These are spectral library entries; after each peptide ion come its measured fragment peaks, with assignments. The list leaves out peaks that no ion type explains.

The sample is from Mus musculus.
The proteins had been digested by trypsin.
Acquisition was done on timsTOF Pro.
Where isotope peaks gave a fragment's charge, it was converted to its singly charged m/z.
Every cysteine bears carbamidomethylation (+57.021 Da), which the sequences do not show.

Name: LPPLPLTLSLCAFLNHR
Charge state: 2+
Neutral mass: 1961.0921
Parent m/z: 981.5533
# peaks
308.1963  4 = b3; 393.2876  2 = a4; 421.2804  9 = b4; 631.4220  2 = b6
635.4108  1 = internal-PLPLTL; 732.4605  2 = b7; 845.5436  1 = b8; 917.4404  3 = y7
1030.5247  2 = y8; 1117.5564  3 = y9; 1230.6438  1 = y10; 1331.6757  1 = y11
1541.8199  15 = y13; 1751.9576  7 = y15; 1831.9886  2 = y16-NH3; 1849.0115  49 = y16
1962.0955  100 = prec
$$$$
Certainty: very high, 99%